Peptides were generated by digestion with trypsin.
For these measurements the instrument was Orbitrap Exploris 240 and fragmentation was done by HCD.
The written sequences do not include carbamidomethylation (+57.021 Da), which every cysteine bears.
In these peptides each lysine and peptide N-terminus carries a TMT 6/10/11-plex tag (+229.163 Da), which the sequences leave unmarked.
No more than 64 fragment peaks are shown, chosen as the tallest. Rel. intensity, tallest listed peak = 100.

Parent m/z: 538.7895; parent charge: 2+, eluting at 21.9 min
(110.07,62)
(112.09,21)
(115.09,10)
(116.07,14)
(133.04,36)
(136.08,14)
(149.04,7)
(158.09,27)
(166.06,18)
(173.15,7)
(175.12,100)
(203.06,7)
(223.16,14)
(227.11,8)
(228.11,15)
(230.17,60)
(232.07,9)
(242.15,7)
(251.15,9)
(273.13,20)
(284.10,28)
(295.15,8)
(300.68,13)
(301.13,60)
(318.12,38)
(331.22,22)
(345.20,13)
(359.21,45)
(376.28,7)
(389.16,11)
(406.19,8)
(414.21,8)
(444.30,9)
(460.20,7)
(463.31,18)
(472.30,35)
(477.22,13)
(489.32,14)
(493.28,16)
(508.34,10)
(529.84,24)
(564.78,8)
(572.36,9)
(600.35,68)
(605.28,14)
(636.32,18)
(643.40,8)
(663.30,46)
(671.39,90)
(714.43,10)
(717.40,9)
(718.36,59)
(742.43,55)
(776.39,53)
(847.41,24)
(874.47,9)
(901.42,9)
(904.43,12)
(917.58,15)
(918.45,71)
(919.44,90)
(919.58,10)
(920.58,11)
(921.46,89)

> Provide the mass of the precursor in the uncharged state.
A neutral mass of 1075.564 Da follows from (m/z − 1.00728) × 2.

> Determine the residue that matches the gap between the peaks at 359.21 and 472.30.
The difference is 113.09, which corresponds to leucine or isoleucine (L/I), residue mass 113.08.

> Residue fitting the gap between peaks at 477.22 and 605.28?
The residue matching the gap of 128.06 is glutamine (Q), residue mass 128.06.

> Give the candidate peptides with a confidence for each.
1) ELQAACR: 99%

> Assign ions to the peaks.
| m/z | ion |
|---|---|
| 175.12 | y1 |
| 671.39 | b4 |
| 600.35 | b3 |
| 230.17 | cleaved tag |
| 718.36 | y6 |
| 742.43 | b5 |
| 359.21 | b1 |
| 318.12 | y2-17 |
| 133.04 | Imm-C(cam) |
| 472.30 | b2 |
| 158.09 | y1-17 |
| 331.22 | a1 |
| 112.09 | Imm-R-17 |
| 605.28 | y5 |
| 477.22 | y4 |
| 389.16 | y3-17 |
| 714.43 | a5 |
| 572.36 | a3 |
| 444.30 | a2 |
| 406.19 | y3 |
| 643.40 | a4 |
| 460.20 | y4-17 |

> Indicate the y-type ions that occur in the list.
y1, y3, y4, y5 and y6.

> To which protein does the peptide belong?
Mitochondrial proton/calcium exchanger protein (Letm1, Q9Z2I0), residues 373 to 379.

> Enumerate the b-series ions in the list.
b1, b2, b3, b4 and b5.

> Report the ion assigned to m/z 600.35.
m/z 600.35, ion b3, the first 3 residues (ELQ), charge 1+.